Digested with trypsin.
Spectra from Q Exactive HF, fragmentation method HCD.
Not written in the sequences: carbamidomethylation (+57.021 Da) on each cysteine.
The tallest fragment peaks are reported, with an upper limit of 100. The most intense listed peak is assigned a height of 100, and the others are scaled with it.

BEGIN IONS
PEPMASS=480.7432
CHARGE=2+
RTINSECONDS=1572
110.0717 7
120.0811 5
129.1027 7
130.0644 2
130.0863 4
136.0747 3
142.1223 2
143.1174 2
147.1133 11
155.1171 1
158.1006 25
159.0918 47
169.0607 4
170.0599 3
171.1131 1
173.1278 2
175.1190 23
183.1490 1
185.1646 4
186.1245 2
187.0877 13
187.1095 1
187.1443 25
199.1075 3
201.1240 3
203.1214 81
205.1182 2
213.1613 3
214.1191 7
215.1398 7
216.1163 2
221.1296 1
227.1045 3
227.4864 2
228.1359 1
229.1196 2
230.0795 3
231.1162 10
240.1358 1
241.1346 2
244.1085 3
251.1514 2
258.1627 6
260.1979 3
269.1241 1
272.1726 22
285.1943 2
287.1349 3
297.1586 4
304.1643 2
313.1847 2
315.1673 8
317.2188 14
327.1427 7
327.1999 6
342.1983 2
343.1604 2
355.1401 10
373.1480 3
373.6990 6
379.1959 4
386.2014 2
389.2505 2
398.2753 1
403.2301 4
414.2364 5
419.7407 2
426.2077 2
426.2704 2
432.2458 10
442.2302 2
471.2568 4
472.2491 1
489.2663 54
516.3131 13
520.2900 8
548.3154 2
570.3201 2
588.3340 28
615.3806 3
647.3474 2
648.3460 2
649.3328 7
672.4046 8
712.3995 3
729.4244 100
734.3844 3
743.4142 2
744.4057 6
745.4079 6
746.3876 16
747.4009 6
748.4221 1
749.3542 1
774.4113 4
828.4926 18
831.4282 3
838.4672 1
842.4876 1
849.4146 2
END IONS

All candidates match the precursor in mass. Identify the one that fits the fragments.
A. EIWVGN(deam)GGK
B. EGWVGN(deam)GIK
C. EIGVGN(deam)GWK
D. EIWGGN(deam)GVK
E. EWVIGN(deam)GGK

B (EGWVGN(deam)GIK).

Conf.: 0.99
Annotation:
y5 489.2663
imm(W) 159.0918
y6 588.3340
y3 317.2188
y1 147.1133
b3-H2O 355.1401
y4 432.2458
y1-H2O 129.1027
y4-H2O 414.2364
y1-NH3 130.0863
b2-H2O 169.0607
y7-NH3 2+ 379.1959
y7 774.4113
y2 260.1979
y8 831.4282
b3 373.1480
internal-GN(deam)GI 343.1604
y5-NH3 472.2491